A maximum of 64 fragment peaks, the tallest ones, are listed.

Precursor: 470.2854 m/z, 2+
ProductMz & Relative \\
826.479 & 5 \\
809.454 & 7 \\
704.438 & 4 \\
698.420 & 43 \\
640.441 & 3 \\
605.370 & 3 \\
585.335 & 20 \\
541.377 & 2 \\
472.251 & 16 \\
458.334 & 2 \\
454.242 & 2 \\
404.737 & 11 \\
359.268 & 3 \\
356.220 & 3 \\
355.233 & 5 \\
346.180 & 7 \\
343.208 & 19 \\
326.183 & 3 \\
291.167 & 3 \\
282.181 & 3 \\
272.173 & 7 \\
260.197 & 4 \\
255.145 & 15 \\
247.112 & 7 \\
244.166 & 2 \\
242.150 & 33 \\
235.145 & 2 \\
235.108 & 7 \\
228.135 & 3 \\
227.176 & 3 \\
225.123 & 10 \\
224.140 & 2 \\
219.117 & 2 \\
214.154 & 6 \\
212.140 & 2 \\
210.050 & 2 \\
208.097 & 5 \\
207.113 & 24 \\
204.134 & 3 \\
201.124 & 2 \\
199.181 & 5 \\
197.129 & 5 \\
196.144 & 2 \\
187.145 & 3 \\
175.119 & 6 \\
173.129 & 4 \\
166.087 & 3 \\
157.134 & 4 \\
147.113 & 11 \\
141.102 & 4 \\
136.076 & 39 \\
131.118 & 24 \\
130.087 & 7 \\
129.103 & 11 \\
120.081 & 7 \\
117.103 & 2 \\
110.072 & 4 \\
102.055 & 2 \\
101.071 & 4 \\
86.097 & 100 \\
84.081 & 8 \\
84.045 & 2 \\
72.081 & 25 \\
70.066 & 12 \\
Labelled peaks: [(175.119, "y1 +R"), (272.173, "y2 +P"), (343.208, "y3 +A"), (472.251, "y4 +E"), (585.335, "y5 +I"), (698.420, "y6 +L"), (826.479, "y7 +Q"), (242.150, "b2 +IQ"), (355.233, "b3 +L"), (255.145, "y2-NH3"), (326.183, "y3-NH3"), (454.242, "y4-H2O"), (809.454, "y7-NH3"), (404.737, "y7-H2O 2+"), (224.140, "b2-H2O"), (225.123, "b2-NH3"), (214.154, "a2"), (199.181, "int(LI-CO)"), (227.176, "int(LI)"), (356.220, "int(LIE)"), (70.066, "Imm-P"), (84.045, "Imm-E-H2O"), (86.097, "Imm-L/I"), (101.071, "Imm-Q"), (102.055, "Imm-E")]
Leading candidate: IQLIEAPR
Estimated confidence: 0.99
Chemical formula: C42H74N12O12
Mass error: +1.4 ppm
Bond coverage: 7 of 7
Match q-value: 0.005
Source protein: Kettin homolog (ketn-1, V6CLP5)
Position in protein: 2501-2508
Taxon: Caenorhabditis elegans
Measured neutral mass: 938.556 Da
Order not fixed by the main ion series: none

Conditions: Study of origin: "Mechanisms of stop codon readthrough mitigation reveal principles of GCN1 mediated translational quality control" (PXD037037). Organisms in this study: Caenorhabditis elegans and Homo sapiens. The peptides come from proteins digested with trypsin. Spectra were recorded on Q Exactive HF using HCD fragmentation.